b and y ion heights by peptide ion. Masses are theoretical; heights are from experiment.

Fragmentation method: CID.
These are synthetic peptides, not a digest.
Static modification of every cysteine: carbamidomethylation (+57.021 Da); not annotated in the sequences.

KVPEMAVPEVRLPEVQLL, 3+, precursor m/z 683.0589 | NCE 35
- 228.171 [1] (b2)
- 245.186 [4] (y2)
- 293.157 [1] (b5^2+)
- 325.223 [1] (b3)
- 373.245 [3] (y3)
- 378.210 [1] (b7^2+)
- 426.736 [1] (b8^2+)
- 454.266 [1] (b4)
- 472.313 [1] (y4)
- 484.300 [1] (y8^2+)
- 491.257 [1] (b9^2+)
- 533.835 [1] (y9^2+)
- 540.792 [1] (b10^2+)
- 585.307 [2] (b5)
- 598.356 [1] (y10^2+)
- 601.356 [14] (y5)
- 618.842 [3] (b11^2+)
- 646.882 [7] (y11^2+)
- 656.344 [2] (b6)
- 675.384 [3] (b12^2+)
- 696.417 [1] (y12^2+)
- 698.408 [3] (y6)
- 723.911 [1] (b13^2+)
- 731.935 [1] (y13^2+)
- 755.412 [4] (b7)
- 788.432 [5] (b14^2+)
- 797.455 [1] (y14^2+)
- 811.492 [1] (y7)
- 837.966 [23] (b15^2+)
- 852.465 [1] (b8)
- 901.995 [100] (b16^2+)
- 910.503 [2] (y16^2+)
- 958.537 [35] (b17^2+)
- 967.594 [1] (y8)
- 981.507 [1] (b9)
- 1066.662 [1] (y9)
- 1080.576 [1] (b10)
- 1195.704 [1] (y10)
- 1236.677 [1] (b11)
- 1292.757 [1] (y11)

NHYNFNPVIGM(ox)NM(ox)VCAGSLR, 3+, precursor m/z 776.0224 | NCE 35
- 252.109 [2] (b2)
- 252.150 [2] (y5^2+)
- 265.111 [1] (b4^2+)
- 288.203 [11] (y2)
- 332.166 [1] (y6^2+)
- 375.235 [13] (y3)
- 395.667 [4] (b6^2+)
- 415.172 [6] (b3)
- 432.257 [30] (y4)
- 444.193 [23] (b7^2+)
- 455.218 [4] (y8^2+)
- 493.728 [32] (b8^2+)
- 503.294 [23] (y5)
- 512.239 [12] (y9^2+)
- 529.215 [8] (b4)
- 550.270 [22] (b9^2+)
- 578.780 [8] (b10^2+)
- 614.268 [100] (y11^2+)
- 652.298 [15] (b11^2+)
- 663.324 [65] (y6)
- 670.810 [36] (y12^2+)
- 676.284 [12] (b5)
- 709.320 [19] (b12^2+)
- 720.344 [9] (y13^2+)
- 762.393 [37] (y7)
- 768.870 [32] (y14^2+)
- 782.837 [5] (b13^2+)
- 790.327 [53] (b6)
- 825.892 [10] (y15^2+)
- 832.371 [59] (b14^2+)
- 887.379 [5] (b7)
- 899.426 [12] (y16^2+)
- 909.428 [9] (y8)
- 912.387 [24] (b15^2+)
- 947.905 [45] (b16^2+)
- 956.447 [3] (y17^2+)
- 976.416 [18] (b17^2+)
- 986.448 [45] (b8)
- 1019.932 [15] (b18^2+)
- 1023.471 [26] (y9)
- 1076.474 [22] (b19^2+)
- 1099.532 [64] (b9)
- 1106.508 [3] (y19^2+)
- 1156.553 [8] (b10)
- 1170.506 [7] (y10)
- 1227.528 [41] (y11)
- 1303.589 [3] (b11)
- 1340.612 [17] (y12)
- 1417.632 [1] (b12)
- 1536.733 [1] (y14)

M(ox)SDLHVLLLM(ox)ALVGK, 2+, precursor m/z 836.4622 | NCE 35
- 235.075 [1] (b2)
- 303.203 [15] (y3)
- 350.102 [20] (b3)
- 374.225 [1] (y7^2+)
- 416.287 [9] (y4)
- 463.186 [12] (b4)
- 463.244 [12] (b8^2+)
- 487.309 [14] (y9^2+)
- 487.324 [14] (y5)
- 519.786 [5] (b9^2+)
- 593.304 [26] (b10^2+)
- 600.245 [40] (b5)
- 605.373 [9] (y11^2+)
- 628.823 [27] (b11^2+)
- 634.359 [25] (y6)
- 661.915 [14] (y12^2+)
- 685.365 [5] (b12^2+)
- 699.313 [61] (b6)
- 719.429 [10] (y13^2+)
- 734.899 [3] (b13^2+)
- 747.443 [36] (y7)
- 763.409 [10] (b14^2+)
- 812.397 [36] (b7)
- 860.527 [37] (y8)
- 925.481 [38] (b8)
- 973.611 [100] (y9)
- 1038.565 [35] (b9)
- 1072.680 [58] (y10)
- 1185.601 [14] (b10)
- 1209.739 [39] (y11)
- 1256.638 [14] (b11)
- 1322.823 [9] (y12)
- 1369.722 [26] (b12)
- 1437.850 [1] (y13)
- 1468.790 [27] (b13)
- 1524.882 [1] (y14)
- 1525.812 [6] (b14)

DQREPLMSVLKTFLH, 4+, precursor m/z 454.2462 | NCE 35
- 156.077 [21] (y1)
- 215.795 [1] (y5^3+)
- 244.093 [16] (b2)
- 265.122 [13] (b4^2+)
- 269.161 [9] (y2)
- 286.513 [2] (y7^3+)
- 313.648 [15] (b5^2+)
- 323.190 [5] (y5^2+)
- 359.204 [10] (y9^3+)
- 370.190 [29] (b6^2+)
- 400.194 [4] (b3)
- 429.249 [40] (y11^3+)
- 429.266 [40] (y7^2+)
- 433.236 [14] (b11^3+)
- 435.711 [17] (b7^2+)
- 466.919 [1] (b12^3+)
- 472.264 [3] (y12^3+)
- 472.782 [40] (y8^2+)
- 479.227 [1] (b8^2+)
- 515.941 [3] (b13^3+)
- 517.277 [4] (y4)
- 524.297 [29] (y13^3+)
- 529.237 [16] (b4)
- 538.302 [100] (y9^2+)
- 553.636 [2] (b14^3+)
- 566.984 [7] (y14^3+)
- 585.303 [1] (b10^2+)
- 594.844 [21] (y10^2+)
- 626.289 [6] (b5)
- 643.370 [31] (y11^2+)
- 645.372 [3] (y5)
- 649.350 [1] (b11^2+)
- 699.874 [1] (b12^2+)
- 739.373 [2] (b6)
- 758.456 [1] (y6)
- 829.950 [1] (b14^2+)
- 870.414 [1] (b7)
- 957.446 [1] (b8)
- 1056.514 [1] (b9)
- 1169.598 [1] (b10)

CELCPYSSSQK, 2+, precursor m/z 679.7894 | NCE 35
- 275.171 [1] (y2)
- 290.081 [18] (b2)
- 350.169 [1] (y6^2+)
- 362.203 [4] (y3)
- 398.695 [1] (y7^2+)
- 403.165 [32] (b3)
- 449.235 [6] (y4)
- 478.711 [2] (y8^2+)
- 535.253 [9] (y9^2+)
- 536.267 [12] (y5)
- 563.195 [31] (b4)
- 599.774 [2] (y10^2+)
- 660.248 [1] (b5)
- 699.331 [2] (y6)
- 796.384 [100] (y7)
- 823.311 [5] (b6)
- 910.343 [4] (b7)
- 956.414 [50] (y8)
- 997.375 [2] (b8)
- 1069.498 [34] (y9)
- 1084.407 [1] (b9)
- 1198.541 [1] (y10)
- 1212.466 [3] (b10)

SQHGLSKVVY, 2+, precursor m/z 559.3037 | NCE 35
- 182.081 [5] (y1)
- 216.098 [3] (b2)
- 262.135 [1] (b5^2+)
- 281.150 [9] (y2)
- 298.176 [1] (y5^2+)
- 353.157 [4] (b3)
- 369.698 [2] (b7^2+)
- 380.218 [1] (y3)
- 383.229 [1] (y7^2+)
- 410.178 [8] (b4)
- 419.233 [18] (b8^2+)
- 451.758 [46] (y8^2+)
- 468.767 [100] (b9^2+)
- 508.313 [1] (y4)
- 515.788 [1] (y9^2+)
- 523.262 [6] (b5)
- 595.345 [4] (y5)
- 610.294 [3] (b6)
- 708.429 [2] (y6)
- 738.389 [6] (b7)
- 765.451 [10] (y7)
- 837.458 [14] (b8)
- 902.509 [7] (y8)
- 936.526 [8] (b9)

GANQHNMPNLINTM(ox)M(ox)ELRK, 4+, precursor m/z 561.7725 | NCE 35
- 208.653 [1] (y3^2+)
- 231.464 [1] (y5^3+)
- 243.109 [1] (b3)
- 273.174 [1] (y4^2+)
- 280.475 [1] (y6^3+)
- 303.214 [2] (y2)
- 311.638 [1] (b6^2+)
- 314.158 [1] (y7^3+)
- 352.172 [1] (y8^3+)
- 371.167 [1] (b4)
- 377.158 [9] (b7^2+)
- 389.867 [3] (y9^3+)
- 416.298 [3] (y3)
- 420.209 [1] (y6^2+)
- 425.685 [4] (b8^2+)
- 427.562 [4] (y10^3+)
- 470.733 [3] (y7^2+)
- 482.706 [12] (b9^2+)
- 497.927 [100] (y12^3+)
- 508.226 [5] (b5)
- 527.755 [21] (y8^2+)
- 539.248 [22] (b10^2+)
- 541.607 [9] (y13^3+)
- 545.341 [8] (y4)
- 579.621 [2] (y14^3+)
- 584.297 [33] (y9^2+)
- 595.790 [4] (b11^2+)
- 622.269 [4] (b6)
- 625.308 [6] (y15^3+)
- 640.839 [17] (y10^2+)
- 692.376 [3] (y5)
- 697.860 [15] (y11^2+)
- 703.336 [3] (b13^2+)
- 706.008 [43] (y17^3+)
- 746.387 [67] (y12^2+)
- 753.310 [27] (b7)
- 776.853 [2] (b14^2+)
- 811.907 [1] (y13^2+)
- 839.411 [1] (y6)
- 850.362 [1] (b8)
- 850.371 [1] (b15^2+)
- 868.928 [1] (y14^2+)
- 914.892 [1] (b16^2+)
- 937.458 [2] (y15^2+)
- 940.459 [1] (y7)
- 964.405 [1] (b9)
- 971.434 [1] (b17^2+)
- 1054.502 [1] (y8)
- 1077.489 [1] (b10)
- 1094.027 [1] (y18^2+)
- 1167.586 [1] (y9)
- 1190.573 [1] (b11)

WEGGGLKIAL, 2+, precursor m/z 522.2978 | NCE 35
- 203.139 [7] (y2)
- 316.129 [38] (b2)
- 316.223 [38] (y3)
- 336.226 [1] (y7^2+)
- 364.690 [1] (b7^2+)
- 364.737 [1] (y8^2+)
- 373.151 [4] (b3)
- 421.232 [1] (b8^2+)
- 429.258 [1] (y9^2+)
- 430.172 [2] (b4)
- 444.318 [6] (y4)
- 456.751 [17] (b9^2+)
- 487.194 [1] (b5)
- 557.402 [2] (y5)
- 600.278 [6] (b6)
- 614.424 [5] (y6)
- 671.445 [6] (y7)
- 728.373 [100] (b7)
- 728.466 [100] (y8)
- 841.457 [14] (b8)
- 857.509 [5] (y9)
- 912.494 [16] (b9)

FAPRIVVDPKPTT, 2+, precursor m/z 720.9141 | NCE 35
- 219.113 [1] (b2)
- 221.113 [1] (y2)
- 316.166 [1] (b3)
- 318.166 [15] (y3)
- 379.208 [1] (y7^2+)
- 392.247 [1] (b7^2+)
- 446.261 [1] (y4)
- 472.267 [1] (b4)
- 485.284 [1] (y9^2+)
- 498.287 [1] (b9^2+)
- 543.314 [61] (y5)
- 562.335 [1] (b10^2+)
- 585.351 [1] (b5)
- 610.861 [1] (b11^2+)
- 611.861 [2] (y11^2+)
- 647.380 [5] (y12^2+)
- 658.341 [1] (y6)
- 661.385 [7] (b12^2+)
- 684.419 [1] (b6)
- 757.409 [1] (y7)
- 783.488 [4] (b7)
- 856.477 [1] (y8)
- 898.515 [100] (b8)
- 969.562 [1] (y9)
- 995.567 [1] (b9)
- 1123.662 [11] (b10)
- 1125.663 [1] (y10)
- 1220.715 [1] (b11)
- 1222.715 [1] (y11)
- 1293.753 [1] (y12)
- 1321.763 [1] (b12)